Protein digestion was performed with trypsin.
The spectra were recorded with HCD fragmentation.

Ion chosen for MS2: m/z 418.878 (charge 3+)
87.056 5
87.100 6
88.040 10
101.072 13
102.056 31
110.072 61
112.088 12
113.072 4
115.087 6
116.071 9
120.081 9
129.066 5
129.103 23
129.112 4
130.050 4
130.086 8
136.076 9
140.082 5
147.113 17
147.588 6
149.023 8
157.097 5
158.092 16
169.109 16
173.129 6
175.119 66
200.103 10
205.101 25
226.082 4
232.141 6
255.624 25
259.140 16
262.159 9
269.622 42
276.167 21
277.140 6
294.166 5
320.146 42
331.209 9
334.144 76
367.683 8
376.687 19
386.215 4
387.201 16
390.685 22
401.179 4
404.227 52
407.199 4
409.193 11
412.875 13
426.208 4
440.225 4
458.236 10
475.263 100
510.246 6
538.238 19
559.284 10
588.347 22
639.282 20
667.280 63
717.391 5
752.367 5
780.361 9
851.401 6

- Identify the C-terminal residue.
  Arginine, R.

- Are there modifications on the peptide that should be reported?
  No modification to report.

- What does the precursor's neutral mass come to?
  1253.612 Da [(m/z − 1.00728) × 3].

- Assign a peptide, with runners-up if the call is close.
  HRDEELAQTR
Estimated probability: 0.99
Runners-up: none

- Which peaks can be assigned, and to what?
  y1 175.119
y2 276.167
y3 404.227
y4 475.263
y5 588.347
y6 717.391
y9^2 559.284
b2 294.166
b2^2 147.588
b3 409.193
b3^2 205.101
b4 538.238
b4^2 269.622
b5 667.280
b5^2 334.144
b6 780.361
b6^2 390.685
b7 851.401
b7^2 426.208
y1-17 158.092
y2-17 259.140
y3-18 386.215
y3-17 387.201
y4-17 458.236
b2-17 277.140
a4 510.246
a5 639.282
a6 752.367
p-18^3 412.875
AQ internal 200.103
RDE internal 401.179
D immonium 88.040
Q immonium 101.072
E immonium 102.056
H immonium 110.072
R-17 immonium 112.088

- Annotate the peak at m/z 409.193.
  It is b3 at m/z 409.193: the first 3 residues (HRD), charge 1+.

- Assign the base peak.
  The ion observed at m/z 475.263 is y4. It represents the last 4 residues (AQTR), charge 1+.

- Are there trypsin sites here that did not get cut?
  Total missed: 1 (after R2).

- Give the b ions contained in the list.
  b2, b3, b4, b5, b6 and b7.